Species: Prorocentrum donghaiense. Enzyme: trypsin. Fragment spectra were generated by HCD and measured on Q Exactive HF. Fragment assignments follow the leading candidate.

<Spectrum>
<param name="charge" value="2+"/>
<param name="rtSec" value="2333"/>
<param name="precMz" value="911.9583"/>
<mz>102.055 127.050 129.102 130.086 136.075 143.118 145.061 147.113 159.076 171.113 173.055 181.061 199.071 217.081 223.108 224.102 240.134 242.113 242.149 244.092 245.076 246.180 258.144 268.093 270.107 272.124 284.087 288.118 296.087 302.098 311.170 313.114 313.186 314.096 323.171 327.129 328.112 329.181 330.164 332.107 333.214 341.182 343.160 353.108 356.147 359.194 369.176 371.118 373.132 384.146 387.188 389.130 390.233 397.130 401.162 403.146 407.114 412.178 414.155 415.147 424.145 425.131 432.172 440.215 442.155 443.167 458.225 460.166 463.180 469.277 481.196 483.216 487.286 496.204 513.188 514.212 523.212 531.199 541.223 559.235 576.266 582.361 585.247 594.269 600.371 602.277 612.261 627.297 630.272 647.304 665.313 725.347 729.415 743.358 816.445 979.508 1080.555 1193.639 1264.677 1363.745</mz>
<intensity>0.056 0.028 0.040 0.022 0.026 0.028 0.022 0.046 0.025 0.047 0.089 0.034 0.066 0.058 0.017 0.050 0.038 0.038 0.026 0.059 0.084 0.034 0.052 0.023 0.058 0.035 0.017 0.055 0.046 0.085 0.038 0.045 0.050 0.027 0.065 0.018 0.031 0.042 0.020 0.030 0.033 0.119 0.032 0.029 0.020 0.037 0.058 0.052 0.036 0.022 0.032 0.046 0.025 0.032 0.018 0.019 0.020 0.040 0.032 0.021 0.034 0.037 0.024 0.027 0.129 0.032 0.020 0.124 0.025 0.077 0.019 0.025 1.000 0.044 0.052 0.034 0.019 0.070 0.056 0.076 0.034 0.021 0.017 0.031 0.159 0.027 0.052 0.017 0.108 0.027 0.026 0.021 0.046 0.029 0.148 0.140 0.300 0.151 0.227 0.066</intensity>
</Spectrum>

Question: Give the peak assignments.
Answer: immonium E at 102.055; y1-18 at 129.102; y1-17 at 130.086; immonium Y at 136.075; int(AV-28) at 143.118; a2 at 145.061; y1 at 147.113; int(SA) at 159.076; int(AV) at 171.113; b2 at 173.055; int(ES-18) at 199.071; int(ES) at 217.081; int(PGS-18) at 224.102; int(SAV-18) at 240.134; int(PGS) at 242.113; int(AVA) at 242.149; int(DE) at 245.076; y2 at 246.180; int(SAV) at 258.144; int(ESA-18) at 270.107; b3-18 at 284.087; int(ESA) at 288.118; b3 at 302.098; int(DES-18) at 314.096; int(SAVA) at 329.181; int(SEL) at 330.164; int(DES) at 332.107; y3 at 333.214; int(PGSV) at 341.182; b4-18 at 371.118; int(ESAV) at 387.188; b4 at 389.130; y4 at 390.233; int(DESA) at 403.146; a5 at 432.172; b5-18 at 442.155; b5 at 460.166; y5-18 at 469.277; int(TYSE) at 481.196; y5 at 487.286; b6-18 at 541.223; b6 at 559.235; y6-18 at 582.361; y6 at 600.371; a7 at 602.277; b7-18 at 612.261; b7 at 630.272; b8-18 at 725.347; y7 at 729.415; b8 at 743.358; y8 at 816.445; y9 at 979.508; y10 at 1080.555; y11 at 1193.639; y12 at 1264.677; y13 at 1363.745

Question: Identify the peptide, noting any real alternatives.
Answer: GDESAVAITYSELPGSVK 0.99